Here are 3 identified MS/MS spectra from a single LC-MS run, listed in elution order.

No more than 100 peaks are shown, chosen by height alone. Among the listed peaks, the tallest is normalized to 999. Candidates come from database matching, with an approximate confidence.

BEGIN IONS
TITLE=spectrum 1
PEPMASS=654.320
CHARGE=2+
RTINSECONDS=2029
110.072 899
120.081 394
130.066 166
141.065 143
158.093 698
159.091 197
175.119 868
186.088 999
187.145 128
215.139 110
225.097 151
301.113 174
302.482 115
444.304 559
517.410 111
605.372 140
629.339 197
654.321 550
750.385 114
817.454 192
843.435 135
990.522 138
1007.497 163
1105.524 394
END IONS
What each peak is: 175.119 y1 +R | 444.304 y3 +RI | 186.088 b2 +NA | 301.113 b3 +D | 629.339 y5-NH3 | 843.435 y7-NH3 | 1105.524 y9-NH3 | 158.093 a2 | 654.321 prec++ | 120.081 imm(F)
Peptide call: NADFDVSDRIR
How sure: very likely
Other contenders: n/a
Bond coverage: 4 of 10 | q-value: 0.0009 | Observed mass: 1306.625 Da | Order not fixed by the main ion series: N1-A2, F4-D8, R9-I10

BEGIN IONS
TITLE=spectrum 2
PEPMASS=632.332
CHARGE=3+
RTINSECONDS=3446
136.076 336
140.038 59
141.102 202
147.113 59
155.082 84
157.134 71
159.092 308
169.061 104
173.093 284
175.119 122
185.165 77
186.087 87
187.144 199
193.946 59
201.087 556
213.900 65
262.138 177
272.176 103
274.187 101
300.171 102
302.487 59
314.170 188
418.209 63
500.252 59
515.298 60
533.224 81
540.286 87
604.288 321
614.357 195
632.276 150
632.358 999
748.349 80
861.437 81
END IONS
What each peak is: 175.119 y1 +R | 272.176 y2 +P | 515.298 y5 +VSG | 614.357 y6 +V | 201.087 b2 +AE | 314.170 b3 +L | 500.252 b4 +W | 173.093 a2 | 155.082 internal-GP | 300.171 internal-LW | 159.092 imm(W)
Peptide call: AELWLGPQRDDVVSGPR
How sure: very likely
Other contenders: n/a
Bond coverage: 7 of 16 | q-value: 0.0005 | Observed mass: 1893.974 Da | Order not fixed by the main ion series: A1-E2, L5-D11, V13-G15

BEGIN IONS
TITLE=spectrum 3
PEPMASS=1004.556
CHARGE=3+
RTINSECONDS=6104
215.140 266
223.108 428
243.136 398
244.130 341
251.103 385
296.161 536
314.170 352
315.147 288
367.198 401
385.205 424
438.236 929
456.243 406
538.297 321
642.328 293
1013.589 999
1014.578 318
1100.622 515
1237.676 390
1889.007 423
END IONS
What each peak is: 1013.589 y9 | 1100.622 y10 +S | 1237.676 y11 +H | 243.136 b2 +EL | 314.170 b3 +A | 385.205 b4 +A | 456.243 b5 +A | 642.328 b6 +W | 296.161 b3-H2O | 367.198 b4-H2O | 438.236 b5-H2O | 215.140 a2 | 315.147 internal-WQ
Peptide call: ELAAAWQLGIAPGVGGGLIHSPTLM[Oxidation]APLVR
How sure: very likely
Other contenders: n/a
Bond coverage: 8 of 29 | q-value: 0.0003 | Observed mass: 3010.646 Da | Order not fixed by the main ion series: E1-L2, Q7-I19, P22-R30

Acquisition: Taxonomy: Microbacterium sp. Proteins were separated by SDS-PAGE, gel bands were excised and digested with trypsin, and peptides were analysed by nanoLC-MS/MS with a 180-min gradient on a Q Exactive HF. The sample: strain: HG3. Proteins were digested with trypsin. The experiment used Q Exactive HF as its mass spectrometer.